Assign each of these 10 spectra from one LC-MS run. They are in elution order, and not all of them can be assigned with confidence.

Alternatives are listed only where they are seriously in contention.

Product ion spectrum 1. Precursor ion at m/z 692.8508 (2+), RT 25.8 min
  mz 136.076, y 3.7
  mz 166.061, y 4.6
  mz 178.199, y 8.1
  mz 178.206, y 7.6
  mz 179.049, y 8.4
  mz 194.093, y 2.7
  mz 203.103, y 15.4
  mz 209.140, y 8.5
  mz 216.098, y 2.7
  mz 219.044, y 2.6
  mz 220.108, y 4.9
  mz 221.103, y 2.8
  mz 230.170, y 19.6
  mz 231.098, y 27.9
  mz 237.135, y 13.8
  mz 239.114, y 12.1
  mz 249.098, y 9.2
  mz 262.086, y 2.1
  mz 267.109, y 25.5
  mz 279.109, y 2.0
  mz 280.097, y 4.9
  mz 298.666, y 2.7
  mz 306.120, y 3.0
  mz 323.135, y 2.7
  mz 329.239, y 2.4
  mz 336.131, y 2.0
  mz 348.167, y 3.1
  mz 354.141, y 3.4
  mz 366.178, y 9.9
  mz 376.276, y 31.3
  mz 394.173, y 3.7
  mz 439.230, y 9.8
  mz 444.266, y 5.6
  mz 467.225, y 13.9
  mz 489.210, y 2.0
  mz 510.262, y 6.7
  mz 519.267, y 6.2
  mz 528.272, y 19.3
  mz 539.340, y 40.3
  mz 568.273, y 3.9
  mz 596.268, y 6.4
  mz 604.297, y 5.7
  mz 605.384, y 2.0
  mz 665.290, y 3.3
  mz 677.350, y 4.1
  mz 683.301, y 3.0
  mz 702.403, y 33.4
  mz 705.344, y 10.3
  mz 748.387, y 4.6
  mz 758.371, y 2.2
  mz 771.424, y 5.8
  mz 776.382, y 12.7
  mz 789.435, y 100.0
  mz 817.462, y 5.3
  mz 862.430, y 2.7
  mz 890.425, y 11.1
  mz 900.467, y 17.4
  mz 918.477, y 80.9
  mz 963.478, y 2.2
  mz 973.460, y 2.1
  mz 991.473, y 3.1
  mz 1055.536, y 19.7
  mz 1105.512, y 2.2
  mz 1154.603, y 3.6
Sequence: TEVHESYYK[TMT6plex] (high, 99%)
PTMs: a TMT 6/10/11-plex tag on K9; Explained intensity: 78%
Ions assigned: 136.076 is imm(Y), 203.103 is a(2), 209.140 is VH-CO internal, 230.170 is intact tag, 231.098 is b(2), 237.135 is VH internal, 239.114 is HE-CO internal, 249.098 is HE-H2O internal, 267.109 is HE internal, 336.131 is HES-H2O internal, 348.167 is EVH-H2O internal, 354.141 is HES internal, 366.178 is EVH internal, 376.276 is y(1), 439.230 is a(4), 467.225 is b(4), 519.267 is y(6)-H2O++, 528.272 is y(6)++, 539.340 is y(2), 568.273 is a(5), 596.268 is b(5), 665.290 is b(6)-H2O, 683.301 is b(6), 702.403 is y(3), 771.424 is y(4)-H2O, 789.435 is y(4), 900.467 is y(5)-H2O, 918.477 is y(5), 1055.536 is y(6), 1154.603 is y(7)

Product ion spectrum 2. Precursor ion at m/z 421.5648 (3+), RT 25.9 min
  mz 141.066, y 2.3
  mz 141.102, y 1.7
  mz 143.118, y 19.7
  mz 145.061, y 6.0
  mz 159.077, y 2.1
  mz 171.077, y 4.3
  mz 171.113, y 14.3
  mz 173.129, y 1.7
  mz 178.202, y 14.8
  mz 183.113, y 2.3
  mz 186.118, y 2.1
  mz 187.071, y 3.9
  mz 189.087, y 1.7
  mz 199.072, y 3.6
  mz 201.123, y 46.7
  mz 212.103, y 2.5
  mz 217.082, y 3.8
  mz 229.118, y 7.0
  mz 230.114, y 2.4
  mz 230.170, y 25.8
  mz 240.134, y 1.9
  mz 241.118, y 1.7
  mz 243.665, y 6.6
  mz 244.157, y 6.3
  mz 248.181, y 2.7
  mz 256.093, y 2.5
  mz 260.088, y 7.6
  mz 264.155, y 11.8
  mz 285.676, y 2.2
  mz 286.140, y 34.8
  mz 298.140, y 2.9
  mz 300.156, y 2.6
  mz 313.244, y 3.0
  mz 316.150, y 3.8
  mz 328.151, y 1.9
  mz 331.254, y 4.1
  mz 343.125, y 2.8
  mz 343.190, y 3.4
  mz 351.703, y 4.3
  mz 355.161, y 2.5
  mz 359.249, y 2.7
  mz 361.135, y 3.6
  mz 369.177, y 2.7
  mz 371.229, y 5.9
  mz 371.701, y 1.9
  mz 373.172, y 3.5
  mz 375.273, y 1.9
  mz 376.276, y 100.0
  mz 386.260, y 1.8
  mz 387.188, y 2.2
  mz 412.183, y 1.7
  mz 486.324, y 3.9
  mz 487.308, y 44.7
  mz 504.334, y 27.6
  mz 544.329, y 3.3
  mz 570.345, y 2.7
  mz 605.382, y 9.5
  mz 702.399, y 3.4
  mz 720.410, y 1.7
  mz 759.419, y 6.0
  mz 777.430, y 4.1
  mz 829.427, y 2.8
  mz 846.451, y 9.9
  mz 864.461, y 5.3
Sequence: VADISGDTQK[TMT6plex] (high, 99%)
PTMs: a TMT 6/10/11-plex tag on K10; Explained intensity: 82%; Organism: Mus musculus
Ions assigned: 143.118 is a(2), 145.061 is SG internal, 159.077 is AD-CO internal, 171.113 is b(2), 173.129 is IS-CO internal, 183.113 is IS-H2O internal, 187.071 is AD internal, 189.087 is DT-CO internal, 199.072 is DT-H2O internal, 201.123 is IS internal, 212.103 is TQ-H2O internal, 217.082 is DT internal, 229.118 is DI internal, 230.114 is TQ internal, 230.170 is intact tag, 244.157 is y(2)-NH3++, 260.088 is SGD internal, 286.140 is b(3), 298.140 is DIS-H2O internal, 300.156 is ADI internal, 316.150 is DIS internal, 351.703 is y(4)-H2O++, 359.249 is y(1)-NH3, 361.135 is SGDT internal, 373.172 is DISG internal, 376.276 is y(1), 387.188 is ADIS internal, 486.324 is y(2)-H2O, 487.308 is y(2)-NH3, 504.334 is y(2), 605.382 is y(3), 702.399 is y(4)-H2O, 720.410 is y(4), 759.419 is y(5)-H2O, 777.430 is y(5), 846.451 is y(6)-H2O, 864.461 is y(6)

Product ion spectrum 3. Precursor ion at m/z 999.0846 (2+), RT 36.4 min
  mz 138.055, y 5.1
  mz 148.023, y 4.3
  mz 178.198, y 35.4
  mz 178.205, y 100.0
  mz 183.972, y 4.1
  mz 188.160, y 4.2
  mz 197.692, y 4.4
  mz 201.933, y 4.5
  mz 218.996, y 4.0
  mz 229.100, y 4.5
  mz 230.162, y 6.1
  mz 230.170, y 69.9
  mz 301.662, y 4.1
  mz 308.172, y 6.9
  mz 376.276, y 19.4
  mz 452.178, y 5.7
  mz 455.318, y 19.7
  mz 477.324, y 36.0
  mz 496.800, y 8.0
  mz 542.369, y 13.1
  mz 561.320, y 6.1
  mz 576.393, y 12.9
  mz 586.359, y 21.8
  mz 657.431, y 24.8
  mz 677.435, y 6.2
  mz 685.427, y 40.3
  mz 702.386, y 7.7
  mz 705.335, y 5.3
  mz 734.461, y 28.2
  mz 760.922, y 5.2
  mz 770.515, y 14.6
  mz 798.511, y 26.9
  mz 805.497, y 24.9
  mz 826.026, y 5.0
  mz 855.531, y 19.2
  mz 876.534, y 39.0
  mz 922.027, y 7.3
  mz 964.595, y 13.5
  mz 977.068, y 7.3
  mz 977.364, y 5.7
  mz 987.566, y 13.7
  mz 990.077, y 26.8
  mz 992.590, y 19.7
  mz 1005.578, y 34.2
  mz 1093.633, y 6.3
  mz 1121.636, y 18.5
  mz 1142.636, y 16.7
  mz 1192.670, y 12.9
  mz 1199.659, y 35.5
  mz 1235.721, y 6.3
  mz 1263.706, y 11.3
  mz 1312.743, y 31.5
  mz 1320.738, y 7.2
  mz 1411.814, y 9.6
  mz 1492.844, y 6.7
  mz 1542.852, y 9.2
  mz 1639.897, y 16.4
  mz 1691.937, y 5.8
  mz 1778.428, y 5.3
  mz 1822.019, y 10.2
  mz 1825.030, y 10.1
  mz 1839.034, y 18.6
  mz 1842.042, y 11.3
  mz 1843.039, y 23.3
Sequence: K[TMT6plex]PMVLGHEAAGTVTK[TMT6plex] (high, 99%)
PTMs: a TMT 6/10/11-plex tag on K1 and a TMT 6/10/11-plex tag on K15; Explained intensity: 70%; Organism: Mus musculus
Ions assigned: 229.100 is PM internal, 230.170 is intact tag, 308.172 is LGH internal, 376.276 is y(1), 455.318 is b(2), 477.324 is y(2), 496.800 is b(7)++, 561.320 is b(8)++, 576.393 is y(3), 586.359 is b(3), 657.431 is a(4), 677.435 is y(4), 685.427 is b(4), 702.386 is b(12)-H2O++, 734.461 is y(5), 760.922 is b(13)++, 770.515 is a(5), 798.511 is b(5), 805.497 is y(6), 855.531 is b(6), 876.534 is y(7), 964.595 is a(7), 987.566 is y(8)-H2O, 990.077 is precursor-H2O++, 992.590 is b(7), 1005.578 is y(8), 1093.633 is a(8), 1121.636 is b(8), 1142.636 is y(9), 1192.670 is b(9), 1199.659 is y(10), 1235.721 is a(10), 1263.706 is b(10), 1312.743 is y(11), 1320.738 is b(11), 1411.814 is y(12), 1542.852 is y(13), 1639.897 is y(14)

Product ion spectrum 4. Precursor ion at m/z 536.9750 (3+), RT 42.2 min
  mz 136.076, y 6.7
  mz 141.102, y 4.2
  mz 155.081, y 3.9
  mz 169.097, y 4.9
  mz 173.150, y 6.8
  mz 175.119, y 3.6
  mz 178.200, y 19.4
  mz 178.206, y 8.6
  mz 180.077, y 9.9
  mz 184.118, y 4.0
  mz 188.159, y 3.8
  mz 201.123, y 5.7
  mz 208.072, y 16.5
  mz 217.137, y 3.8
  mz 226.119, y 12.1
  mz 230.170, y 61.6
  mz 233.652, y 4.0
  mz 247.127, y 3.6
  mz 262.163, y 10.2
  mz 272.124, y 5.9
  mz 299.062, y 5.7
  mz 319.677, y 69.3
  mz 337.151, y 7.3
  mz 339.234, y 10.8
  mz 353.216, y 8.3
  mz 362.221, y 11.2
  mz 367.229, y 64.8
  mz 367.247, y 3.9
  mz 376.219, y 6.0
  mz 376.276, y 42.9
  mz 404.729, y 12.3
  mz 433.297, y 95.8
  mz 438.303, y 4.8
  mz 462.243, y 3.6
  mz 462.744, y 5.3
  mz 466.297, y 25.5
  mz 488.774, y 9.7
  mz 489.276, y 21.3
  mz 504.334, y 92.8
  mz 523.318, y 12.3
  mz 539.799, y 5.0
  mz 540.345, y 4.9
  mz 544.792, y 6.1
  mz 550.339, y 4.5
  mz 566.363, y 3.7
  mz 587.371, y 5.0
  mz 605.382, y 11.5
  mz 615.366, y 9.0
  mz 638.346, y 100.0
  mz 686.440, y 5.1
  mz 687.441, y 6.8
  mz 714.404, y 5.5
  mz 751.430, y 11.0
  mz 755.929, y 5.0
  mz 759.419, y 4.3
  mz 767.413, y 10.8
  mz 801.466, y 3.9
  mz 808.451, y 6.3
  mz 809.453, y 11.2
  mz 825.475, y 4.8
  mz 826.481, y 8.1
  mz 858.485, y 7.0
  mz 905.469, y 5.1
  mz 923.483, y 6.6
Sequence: [TMT6plex]-HVGDLGN[Ammonia-loss]VTAGK[TMT6plex] (medium, 75%)
Ions assigned: 184.118 is b(1)++, 201.123 is VT internal, 230.170 is intact tag, 233.652 is b(2)++, 262.163 is b(3)++, 272.124 is VGD internal, 319.677 is b(4)++, 339.234 is a(1), 367.229 is b(1), 376.219 is b(5)++, 376.276 is y(1), 404.729 is b(6)++, 433.297 is y(2), 438.303 is a(2), 466.297 is b(2), 504.334 is y(3), 523.318 is b(3), 587.371 is y(4)-H2O, 605.382 is y(4), 638.346 is b(4), 686.440 is y(5)-H2O, 751.430 is b(5), 801.466 is y(6), 808.451 is b(6), 858.485 is y(7), 905.469 is b(7)

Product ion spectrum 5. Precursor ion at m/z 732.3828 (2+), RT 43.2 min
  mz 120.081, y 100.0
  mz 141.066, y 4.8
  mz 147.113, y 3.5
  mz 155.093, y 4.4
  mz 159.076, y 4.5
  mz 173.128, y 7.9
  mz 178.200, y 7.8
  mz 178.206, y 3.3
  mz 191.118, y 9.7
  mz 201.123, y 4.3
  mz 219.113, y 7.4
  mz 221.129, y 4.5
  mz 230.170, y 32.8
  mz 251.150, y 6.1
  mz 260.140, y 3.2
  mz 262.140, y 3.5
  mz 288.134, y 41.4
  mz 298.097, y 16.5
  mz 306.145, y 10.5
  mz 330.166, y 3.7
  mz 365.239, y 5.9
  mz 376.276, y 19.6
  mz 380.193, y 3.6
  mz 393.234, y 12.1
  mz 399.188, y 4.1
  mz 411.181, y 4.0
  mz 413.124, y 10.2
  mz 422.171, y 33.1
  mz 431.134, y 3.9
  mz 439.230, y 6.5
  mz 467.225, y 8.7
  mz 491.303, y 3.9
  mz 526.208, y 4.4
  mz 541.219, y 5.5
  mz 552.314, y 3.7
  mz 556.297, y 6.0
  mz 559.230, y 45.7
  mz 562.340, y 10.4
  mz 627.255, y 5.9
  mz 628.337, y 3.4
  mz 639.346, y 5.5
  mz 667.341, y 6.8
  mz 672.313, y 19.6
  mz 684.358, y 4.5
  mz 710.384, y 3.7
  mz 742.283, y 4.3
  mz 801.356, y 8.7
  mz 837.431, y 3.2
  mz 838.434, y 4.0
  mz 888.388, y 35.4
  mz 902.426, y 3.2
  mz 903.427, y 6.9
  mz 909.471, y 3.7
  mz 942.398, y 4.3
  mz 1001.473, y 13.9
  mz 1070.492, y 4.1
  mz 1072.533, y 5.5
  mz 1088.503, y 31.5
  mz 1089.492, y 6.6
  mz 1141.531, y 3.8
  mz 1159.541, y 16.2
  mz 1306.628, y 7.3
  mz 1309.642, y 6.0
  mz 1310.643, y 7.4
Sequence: [TMT6plex]-YYAGW[Dioxidation]ADK[TMT6plex] (medium, 75%)
Ions assigned: 230.170 is intact tag, 365.239 is a(1), 376.276 is y(1), 393.234 is b(1), 491.303 is y(2), 556.297 is b(2), 562.340 is y(3), 684.358 is b(4), 837.431 is y(5), 902.426 is b(5)

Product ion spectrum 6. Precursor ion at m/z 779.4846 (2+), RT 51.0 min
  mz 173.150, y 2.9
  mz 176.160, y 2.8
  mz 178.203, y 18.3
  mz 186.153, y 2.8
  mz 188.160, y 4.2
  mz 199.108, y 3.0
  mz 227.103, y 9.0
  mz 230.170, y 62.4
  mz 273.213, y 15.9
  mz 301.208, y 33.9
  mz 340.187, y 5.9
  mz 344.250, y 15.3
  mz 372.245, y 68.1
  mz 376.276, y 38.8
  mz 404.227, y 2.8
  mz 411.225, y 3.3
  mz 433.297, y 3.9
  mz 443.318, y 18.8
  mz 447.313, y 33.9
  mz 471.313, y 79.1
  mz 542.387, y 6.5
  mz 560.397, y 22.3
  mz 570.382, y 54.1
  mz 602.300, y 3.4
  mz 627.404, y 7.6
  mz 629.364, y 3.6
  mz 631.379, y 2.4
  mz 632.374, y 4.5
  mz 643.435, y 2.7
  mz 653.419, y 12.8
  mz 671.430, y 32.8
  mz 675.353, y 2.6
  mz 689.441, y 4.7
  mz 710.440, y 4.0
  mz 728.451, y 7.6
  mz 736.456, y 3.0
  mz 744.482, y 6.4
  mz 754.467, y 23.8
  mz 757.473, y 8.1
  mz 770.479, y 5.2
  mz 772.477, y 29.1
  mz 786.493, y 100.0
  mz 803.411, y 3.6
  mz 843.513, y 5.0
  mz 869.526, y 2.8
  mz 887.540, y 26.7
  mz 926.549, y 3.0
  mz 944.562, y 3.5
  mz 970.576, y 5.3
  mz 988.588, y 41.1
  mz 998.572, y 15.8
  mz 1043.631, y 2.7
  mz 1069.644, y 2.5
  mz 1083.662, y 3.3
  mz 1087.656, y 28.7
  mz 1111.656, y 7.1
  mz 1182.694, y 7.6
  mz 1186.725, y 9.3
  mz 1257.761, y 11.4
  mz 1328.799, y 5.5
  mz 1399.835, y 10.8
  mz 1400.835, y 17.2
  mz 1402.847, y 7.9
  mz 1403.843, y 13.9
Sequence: [TMT6plex]-AAVVTTPEIAK[TMT6plex] (high, 99%)
PTMs: a TMT 6/10/11-plex tag on the N-terminus and a TMT 6/10/11-plex tag on K11; Explained intensity: 84%; Organism: Mus musculus
Ions assigned: 199.108 is TP internal, 227.103 is PE internal, 230.170 is intact tag, 273.213 is a(1), 301.208 is b(1), 340.187 is PEI internal, 344.250 is a(2), 372.245 is b(2), 376.276 is y(1), 411.225 is PEIA internal, 443.318 is a(3), 447.313 is y(2), 471.313 is b(3), 542.387 is y(3)-H2O, 560.397 is y(3), 570.382 is b(4), 643.435 is a(5), 653.419 is b(5)-H2O, 671.430 is b(5), 689.441 is y(4), 744.482 is a(6), 754.467 is b(6)-H2O, 770.479 is precursor-H2O++, 772.477 is b(6), 786.493 is y(5), 869.526 is b(7), 887.540 is y(6), 970.576 is y(7)-H2O, 988.588 is y(7), 998.572 is b(8), 1069.644 is y(8)-H2O, 1083.662 is a(9), 1087.656 is y(8), 1111.656 is b(9), 1182.694 is b(10), 1186.725 is y(9), 1257.761 is y(10)

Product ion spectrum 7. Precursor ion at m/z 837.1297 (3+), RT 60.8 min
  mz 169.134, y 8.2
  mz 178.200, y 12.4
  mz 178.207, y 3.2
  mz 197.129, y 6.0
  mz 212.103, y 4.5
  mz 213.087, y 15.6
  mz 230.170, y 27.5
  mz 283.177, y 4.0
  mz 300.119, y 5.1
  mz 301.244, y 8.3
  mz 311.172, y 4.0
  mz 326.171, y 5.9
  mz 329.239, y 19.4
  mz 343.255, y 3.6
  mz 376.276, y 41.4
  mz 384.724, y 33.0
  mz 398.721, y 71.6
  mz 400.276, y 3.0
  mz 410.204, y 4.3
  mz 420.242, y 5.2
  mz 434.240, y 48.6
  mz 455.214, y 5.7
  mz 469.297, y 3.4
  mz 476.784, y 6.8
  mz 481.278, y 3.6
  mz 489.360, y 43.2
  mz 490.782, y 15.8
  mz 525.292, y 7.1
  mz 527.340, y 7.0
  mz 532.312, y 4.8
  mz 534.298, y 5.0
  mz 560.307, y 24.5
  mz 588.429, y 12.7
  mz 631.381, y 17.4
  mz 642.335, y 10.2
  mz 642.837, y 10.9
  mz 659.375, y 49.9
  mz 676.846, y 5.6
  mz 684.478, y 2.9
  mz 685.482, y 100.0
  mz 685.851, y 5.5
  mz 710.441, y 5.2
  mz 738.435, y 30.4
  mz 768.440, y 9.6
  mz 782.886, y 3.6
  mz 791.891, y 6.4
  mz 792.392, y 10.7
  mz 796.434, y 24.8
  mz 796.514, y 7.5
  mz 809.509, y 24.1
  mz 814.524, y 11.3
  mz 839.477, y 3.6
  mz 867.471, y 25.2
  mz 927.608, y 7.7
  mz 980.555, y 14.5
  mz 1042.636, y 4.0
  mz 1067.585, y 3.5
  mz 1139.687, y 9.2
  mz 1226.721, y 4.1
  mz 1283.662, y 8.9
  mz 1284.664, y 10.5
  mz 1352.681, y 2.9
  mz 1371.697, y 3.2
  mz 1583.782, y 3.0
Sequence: [TMT6plex]-IGC[Carbamidomethyl]VHAISTDSPDLEPVLK[TMT6plex] (high, 99%)
PTMs: a TMT 6/10/11-plex tag on the N-terminus, carbamidomethylation on C3 and a TMT 6/10/11-plex tag on K19; Explained intensity: 79%; Organism: Mus musculus
Ions assigned: 169.134 is PV-CO internal, 197.129 is PV internal, 213.087 is PD internal, 230.170 is intact tag, 300.119 is DSP internal, 326.171 is PDL internal, 343.255 is b(1), 376.276 is y(1), 398.721 is b(5)++, 400.276 is b(2), 434.240 is b(6)++, 455.214 is PDLE internal, 489.360 is y(2), 490.782 is b(7)++, 525.292 is b(8)-H2O++, 532.312 is a(3), 534.298 is b(8)++, 560.307 is b(3), 588.429 is y(3), 631.381 is a(4), 642.335 is b(10)++, 642.837 is b(10)++ isotope, 659.375 is b(4), 676.846 is b(11)-H2O++, 685.482 is y(4), 685.851 is b(11)++, 768.440 is a(5), 782.886 is b(13)-H2O++, 791.891 is b(13)++, 792.392 is b(13)++ isotope, 796.434 is b(5), 796.514 is y(5)-H2O, 814.524 is y(5), 839.477 is a(6), 867.471 is b(6), 927.608 is y(6), 980.555 is b(7), 1042.636 is y(7), 1067.585 is b(8), 1139.687 is y(8), 1226.721 is y(9), 1283.662 is b(10), 1284.664 is b(10) isotope, 1352.681 is b(11)-H2O

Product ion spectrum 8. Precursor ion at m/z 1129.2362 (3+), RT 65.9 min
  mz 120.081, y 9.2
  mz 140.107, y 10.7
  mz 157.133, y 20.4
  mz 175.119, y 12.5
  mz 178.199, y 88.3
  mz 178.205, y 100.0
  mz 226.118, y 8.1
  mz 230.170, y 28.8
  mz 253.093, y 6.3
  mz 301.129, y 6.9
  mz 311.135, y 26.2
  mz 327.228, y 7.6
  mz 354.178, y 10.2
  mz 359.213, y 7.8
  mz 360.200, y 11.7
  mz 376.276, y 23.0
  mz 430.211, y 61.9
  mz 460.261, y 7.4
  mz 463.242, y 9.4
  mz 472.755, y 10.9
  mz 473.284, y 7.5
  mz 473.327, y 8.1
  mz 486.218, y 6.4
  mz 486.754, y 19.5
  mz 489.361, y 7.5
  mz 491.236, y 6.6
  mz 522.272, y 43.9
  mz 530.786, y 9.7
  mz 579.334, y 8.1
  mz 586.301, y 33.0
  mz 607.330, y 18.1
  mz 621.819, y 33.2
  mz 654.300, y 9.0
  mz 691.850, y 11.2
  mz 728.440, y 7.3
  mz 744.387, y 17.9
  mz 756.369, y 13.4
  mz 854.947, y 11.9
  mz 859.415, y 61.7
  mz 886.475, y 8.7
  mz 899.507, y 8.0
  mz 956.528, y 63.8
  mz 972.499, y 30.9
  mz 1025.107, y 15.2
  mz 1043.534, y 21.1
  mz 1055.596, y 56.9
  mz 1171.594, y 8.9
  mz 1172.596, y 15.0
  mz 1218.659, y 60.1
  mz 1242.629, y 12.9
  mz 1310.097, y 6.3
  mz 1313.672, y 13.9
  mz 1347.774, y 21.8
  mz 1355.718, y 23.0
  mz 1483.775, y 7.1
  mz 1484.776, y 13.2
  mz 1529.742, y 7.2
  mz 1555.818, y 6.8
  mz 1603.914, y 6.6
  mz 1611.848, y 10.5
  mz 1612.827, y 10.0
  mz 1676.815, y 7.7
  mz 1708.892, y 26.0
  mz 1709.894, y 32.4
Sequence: [TMT6plex]-ETFHDIAQAASEFPGAQHYVGGNAALIGQR at M+1 (high, 99%)
PTMs: a TMT 6/10/11-plex tag on the N-terminus; Explained intensity: 69%; Organism: Mus musculus
Ions assigned: 120.081 is imm(F), 175.119 is y(1), 226.118 is PGA internal, 230.170 is intact tag, 253.093 is HD internal, 301.129 is HY internal, 354.178 is PGAQ internal, 359.213 is b(1), 360.200 is y(3), 430.211 is b(5)++, 460.261 is b(2), 473.284 is y(4), 486.754 is b(6)++, 491.236 is PGAQH internal, 522.272 is b(7)++, 579.334 is a(3), 586.301 is b(8)++, 607.330 is b(3), 621.819 is b(9)++, 654.300 is PGAQHY internal, 691.850 is b(11)-H2O++, 728.440 is y(7), 744.387 is b(4), 756.369 is b(12)-H2O++, 854.947 is y(17)++, 859.415 is b(5), 899.507 is y(9), 956.528 is y(10), 972.499 is b(6), 1043.534 is b(7), 1055.596 is y(11), 1171.594 is b(8), 1172.596 is b(8) isotope, 1218.659 is y(12), 1242.629 is b(9), 1313.672 is b(10), 1355.718 is y(13), 1483.775 is y(14), 1484.776 is y(14) isotope, 1529.742 is b(12), 1611.848 is y(16), 1676.815 is b(13), 1708.892 is y(17), 1709.894 is y(17) isotope

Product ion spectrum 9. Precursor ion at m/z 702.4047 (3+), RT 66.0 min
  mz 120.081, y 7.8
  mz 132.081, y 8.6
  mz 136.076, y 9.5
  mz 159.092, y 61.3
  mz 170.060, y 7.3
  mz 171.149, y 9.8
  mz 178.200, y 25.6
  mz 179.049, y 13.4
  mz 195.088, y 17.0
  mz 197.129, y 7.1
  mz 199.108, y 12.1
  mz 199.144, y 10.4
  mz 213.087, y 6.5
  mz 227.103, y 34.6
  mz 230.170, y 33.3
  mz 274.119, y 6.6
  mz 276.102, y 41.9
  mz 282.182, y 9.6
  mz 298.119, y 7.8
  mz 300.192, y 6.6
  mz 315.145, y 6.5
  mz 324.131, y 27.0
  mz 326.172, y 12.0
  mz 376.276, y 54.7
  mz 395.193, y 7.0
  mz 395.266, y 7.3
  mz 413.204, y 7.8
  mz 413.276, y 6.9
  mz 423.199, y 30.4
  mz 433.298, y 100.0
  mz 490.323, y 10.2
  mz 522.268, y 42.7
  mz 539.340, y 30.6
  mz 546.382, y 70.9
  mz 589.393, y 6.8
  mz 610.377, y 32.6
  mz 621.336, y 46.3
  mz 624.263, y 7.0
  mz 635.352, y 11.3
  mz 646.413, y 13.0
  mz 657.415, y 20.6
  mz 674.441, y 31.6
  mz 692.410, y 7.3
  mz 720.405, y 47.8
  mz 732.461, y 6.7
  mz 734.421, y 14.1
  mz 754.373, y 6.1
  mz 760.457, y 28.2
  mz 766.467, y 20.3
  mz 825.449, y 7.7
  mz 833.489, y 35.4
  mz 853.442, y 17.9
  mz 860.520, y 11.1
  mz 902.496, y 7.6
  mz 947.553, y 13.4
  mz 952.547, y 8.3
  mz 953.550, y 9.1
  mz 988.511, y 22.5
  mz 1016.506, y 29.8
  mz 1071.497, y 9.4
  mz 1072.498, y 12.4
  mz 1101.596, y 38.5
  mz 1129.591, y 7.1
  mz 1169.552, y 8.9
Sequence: GHEVVVVIPEVSWQLGK[TMT6plex] (high, 99%)
PTMs: a TMT 6/10/11-plex tag on K17; Explained intensity: 59%; Organism: Mus musculus
Ions assigned: 159.092 is imm(W), 171.149 is VV-CO internal, 195.088 is b(2), 199.108 is PE-CO internal, 199.144 is VV internal, 227.103 is PE internal, 230.170 is intact tag, 274.119 is SW internal, 315.145 is WQ internal, 324.131 is b(3), 326.172 is PEV internal, 376.276 is y(1), 413.204 is PEVS internal, 423.199 is b(4), 433.298 is y(2), 522.268 is b(5), 546.382 is y(3), 621.336 is b(6), 657.415 is y(4)-NH3, 674.441 is y(4), 692.410 is a(7), 720.405 is b(7), 734.421 is y(11)-NH3++, 833.489 is b(8), 860.520 is y(5), 947.553 is y(6)

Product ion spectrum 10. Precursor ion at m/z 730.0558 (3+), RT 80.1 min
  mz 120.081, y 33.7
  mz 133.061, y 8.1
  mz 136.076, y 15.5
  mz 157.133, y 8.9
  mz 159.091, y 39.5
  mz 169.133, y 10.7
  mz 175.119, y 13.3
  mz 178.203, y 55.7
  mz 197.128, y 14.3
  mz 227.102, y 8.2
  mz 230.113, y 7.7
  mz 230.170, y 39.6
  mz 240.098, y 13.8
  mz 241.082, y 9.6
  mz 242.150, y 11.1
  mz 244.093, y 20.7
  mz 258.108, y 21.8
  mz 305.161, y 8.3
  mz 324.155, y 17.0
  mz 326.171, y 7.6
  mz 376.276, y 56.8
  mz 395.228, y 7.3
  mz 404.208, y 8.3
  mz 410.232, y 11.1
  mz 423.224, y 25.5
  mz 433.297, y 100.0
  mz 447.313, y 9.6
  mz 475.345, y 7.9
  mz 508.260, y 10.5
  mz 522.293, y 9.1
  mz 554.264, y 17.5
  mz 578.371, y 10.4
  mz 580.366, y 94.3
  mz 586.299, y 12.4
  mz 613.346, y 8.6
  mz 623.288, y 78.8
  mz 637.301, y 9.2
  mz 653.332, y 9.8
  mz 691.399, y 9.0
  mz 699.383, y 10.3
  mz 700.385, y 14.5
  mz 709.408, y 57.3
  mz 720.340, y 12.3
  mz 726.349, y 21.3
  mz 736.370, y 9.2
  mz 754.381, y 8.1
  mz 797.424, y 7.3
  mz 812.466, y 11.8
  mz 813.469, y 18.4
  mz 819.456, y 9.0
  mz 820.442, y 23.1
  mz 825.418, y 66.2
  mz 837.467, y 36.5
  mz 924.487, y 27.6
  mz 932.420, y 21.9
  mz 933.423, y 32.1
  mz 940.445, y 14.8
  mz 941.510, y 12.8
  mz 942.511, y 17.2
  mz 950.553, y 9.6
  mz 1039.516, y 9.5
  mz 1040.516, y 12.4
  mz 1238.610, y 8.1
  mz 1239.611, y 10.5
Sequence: VPPEVMTAVDQALQEFGK[TMT6plex] (high, 99%)
PTMs: a TMT 6/10/11-plex tag on K18; Explained intensity: 63%; Organism: Mus musculus
Ions assigned: 120.081 is imm(F), 169.133 is a(2), 197.128 is b(2), 227.102 is PE internal, 230.113 is QE-CO internal, 230.170 is intact tag, 240.098 is QE-H2O internal, 242.150 is LQ internal, 244.093 is DQ internal, 258.108 is QE internal, 324.155 is PPE internal, 326.171 is PEV internal, 376.276 is y(1), 395.228 is a(4), 410.232 is y(5)-H2O++, 423.224 is b(4), 433.297 is y(2), 522.293 is b(5), 554.264 is PPEVM internal, 580.366 is y(3), 653.332 is b(6), 691.399 is y(4)-H2O, 709.408 is y(4), 736.370 is b(7)-H2O, 754.381 is b(7), 797.424 is a(8), 819.456 is y(5)-H2O, 820.442 is y(5)-NH3, 825.418 is b(8), 837.467 is y(5), 924.487 is b(9), 950.553 is y(6), 1039.516 is b(10), 1040.516 is b(10) isotope, 1238.610 is b(12), 1239.611 is b(12) isotope

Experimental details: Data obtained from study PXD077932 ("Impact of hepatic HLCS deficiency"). The sample material stems from Mus musculus. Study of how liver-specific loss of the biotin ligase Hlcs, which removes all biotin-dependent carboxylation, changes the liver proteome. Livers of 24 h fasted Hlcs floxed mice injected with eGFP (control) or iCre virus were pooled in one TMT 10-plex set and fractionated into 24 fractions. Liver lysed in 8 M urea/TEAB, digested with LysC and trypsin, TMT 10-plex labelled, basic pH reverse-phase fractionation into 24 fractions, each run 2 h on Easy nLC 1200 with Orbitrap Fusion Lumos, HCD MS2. Sample details: run type: fraction series; material: liver; genotype: Hlcs floxed; time: 24 h fasted; tmt mix: eGFP-injected control and iCre-injected Hlcs liver knockout; fraction: 5. Digestion was done with trypsin. Peptides were fragmented with HCD and the spectra were recorded on Orbitrap Fusion Lumos.